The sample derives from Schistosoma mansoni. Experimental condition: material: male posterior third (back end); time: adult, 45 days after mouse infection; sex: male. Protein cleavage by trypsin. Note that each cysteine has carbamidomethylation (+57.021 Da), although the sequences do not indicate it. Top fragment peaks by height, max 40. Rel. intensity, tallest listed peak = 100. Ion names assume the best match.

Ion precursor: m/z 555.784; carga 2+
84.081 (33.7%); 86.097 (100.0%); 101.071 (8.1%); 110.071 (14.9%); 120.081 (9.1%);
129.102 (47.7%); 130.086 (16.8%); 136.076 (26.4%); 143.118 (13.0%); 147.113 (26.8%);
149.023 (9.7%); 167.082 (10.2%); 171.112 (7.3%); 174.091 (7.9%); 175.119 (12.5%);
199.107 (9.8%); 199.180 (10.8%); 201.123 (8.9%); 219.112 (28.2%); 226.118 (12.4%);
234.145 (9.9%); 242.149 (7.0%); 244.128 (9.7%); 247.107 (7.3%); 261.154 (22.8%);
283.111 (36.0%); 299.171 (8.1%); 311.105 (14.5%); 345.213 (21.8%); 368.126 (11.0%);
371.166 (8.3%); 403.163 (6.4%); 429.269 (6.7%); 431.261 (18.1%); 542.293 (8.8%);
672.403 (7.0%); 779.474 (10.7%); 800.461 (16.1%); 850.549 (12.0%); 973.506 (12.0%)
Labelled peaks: imm(L/I) (86.097), y1-H2O (129.102), a2 (283.111), imm(K-NH3) (84.081), y1 (147.113), imm(Y) (136.076), y2 (261.154), y4 (431.261), y1-NH3 (130.086), y8 (800.461), b2 (311.105), int(GL-CO) (143.118), b3 (368.126), y2-NH3 (244.128), y5-NH3 (542.293), int(LQG) (299.171), imm(Q) (101.071), b2-CH4SO (247.107), int(GL) (171.112), int(LQ) (242.149), y6 (672.403)
Candidate: M(ox)YGALQGLNK [0.99]
Theoretical neutral mass: 1109.5539 Da
Cleavages seen: 6 of 9
From protein: 2,3-bisphosphoglycerate-dependent phosphoglycerate mutase (Smp_096760, G4VJD5)
Location: 91-100
Protein's organism: Schistosoma mansoni
Measured neutral mass: 1109.553 Da
Order taken from the database: M1-Y2, L5-Q6, G7-L8